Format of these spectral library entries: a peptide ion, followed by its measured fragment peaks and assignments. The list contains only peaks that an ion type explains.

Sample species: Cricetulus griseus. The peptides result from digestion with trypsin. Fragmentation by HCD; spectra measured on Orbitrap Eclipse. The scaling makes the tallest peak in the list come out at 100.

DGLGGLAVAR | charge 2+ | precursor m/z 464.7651
173.056   6 b2+; 175.119   16 y1+; 228.135   3 GLG internal; 246.157   4 y2+; 258.146   7 a3+;
286.140   6 b3+; 345.225   7 y3+; 416.263   21 y4+; 455.760   5 precursor-H2O++; 529.347   8 y5+;
586.368   24 y6+; 643.389   100 y7+; 756.473   3 y8+
Match confidence: 99%

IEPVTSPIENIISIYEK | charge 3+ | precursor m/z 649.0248
215.139   36 a2+; 243.134   28 b2+; 298.177   13 PVT internal; 340.188   8 b3+; 357.177   12 IEN internal;
385.209   15 PVTS internal; 399.226   8 TSPI internal; 439.220   25 y3+; 454.230   9 PIEN internal; 552.305   10 y4+;
595.346   15 PVTSPI internal; 609.326   12 b6-H2O+; 627.336   14 b6+; 639.337   60 y5+; 659.867   8 y11++;
724.390   16 b7+; 752.420   100 y6+; 851.970   11 y15++; 865.505   10 y7+; 979.548   24 y8+;
1080.562   10 b10+; 1108.591   18 y9+; 1318.738   9 y11+; 1506.808   8 y13+
Match confidence: 99%

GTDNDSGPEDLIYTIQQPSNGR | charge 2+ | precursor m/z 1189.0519
175.119   5 y1+; 227.102   4 PE internal; 230.077   3 DN internal; 232.140   7 y2+; 342.130   7 PED internal;
346.184   4 y3+; 399.152   4 GPED internal; 433.215   4 y4+; 455.214   4 PEDL internal; 485.162   3 b5-H2O+;
486.147   3 b5-NH3+; 503.173   4 b5+; 513.242   8 y5-NH3+; 530.269   100 y5+; 568.298   3 PEDLI internal;
573.180   3 b6-NH3+; 590.207   2 b6+; 630.201   3 b7-NH3+; 640.317   4 y6-H2O+; 641.301   8 y6-NH3+;
658.327   30 y6+; 768.375   4 y7-H2O+; 769.361   9 y7-NH3+; 786.386   47 y7+; 873.325   3 b9+;
899.470   30 y8+; 970.338   3 b10-H2O+; 983.491   4 y9-NH3+; 988.350   4 b10+; 1000.518   53 y9+;
1083.422   6 b11-H2O+; 1084.412   5 b11-NH3+; 1101.435   6 b11+; 1145.570   3 y10-H2O+; 1146.558   7 y10-NH3+;
1163.581   90 y10+; 1196.509   6 b12-H2O+; 1214.518   6 b12+; 1276.665   36 y11+; 1377.579   3 b13+;
1389.750   18 y12+; 1504.776   14 y13+; 1633.813   2 y14+; 1730.873   20 y15+; 1787.893   16 y16+;
1874.923   8 y17+
Match confidence: 99%

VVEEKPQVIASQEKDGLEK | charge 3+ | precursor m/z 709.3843
171.149   90 a2+; 199.144   50 b2+; 226.119   12 PQ internal; 228.135   10 QV internal; 229.119   6 VE internal;
258.145   13 y2-H2O+; 259.093   8 EE internal; 276.156   8 y2+; 325.188   13 PQV internal; 328.187   13 b3+;
358.162   5 VEE internal; 369.178   5 EEK-H2O internal; 387.188   5 EEK internal; 438.272   8 PQVI internal; 446.262   21 y4+;
455.257   9 b8++; 457.230   12 b4+; 465.235   5 y8-NH3++; 517.263   17 y9++; 543.279   5 y5-H2O+;
552.782   12 y10++; 561.289   11 y5+; 585.326   4 b5+; 609.324   6 y11++; 643.339   12 y17+++;
676.361   29 y18+++; 689.384   16 y6+; 703.382   5 precursor-H2O+++; 703.713   9 precursor-NH3+++; 762.408   5 y14-H2O++;
771.413   79 y14++; 810.437   13 b7+; 818.428   17 y7+; 835.461   27 y15++; 840.946   6 b15++;
890.977   5 y16-H2O++; 891.469   8 y16-NH3++; 899.982   25 y16++; 909.505   30 b8+; 929.464   7 y8-NH3+;
946.487   13 y8+; 955.498   31 y17-H2O++; 964.504   100 y17++; 1014.038   24 y18++; 1022.590   7 b9+;
1033.518   38 y9+; 1104.554   52 y10+; 1217.638   22 y11+; 1316.708   9 y12+; 1541.817   18 y14+
Match confidence: 99%

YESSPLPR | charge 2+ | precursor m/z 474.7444
102.055   4 imm(E); 136.076   65 imm(Y); 175.119   9 y1+; 241.659   5 y4++; 255.146   7 y2-NH3+;
265.119   54 a2+; 272.173   7 y2+; 293.114   26 b2+; 482.310   28 y4+; 569.342   14 y5+;
656.374   100 y6+; 767.406   6 y7-H2O+; 785.416   19 y7+
Match confidence: 99%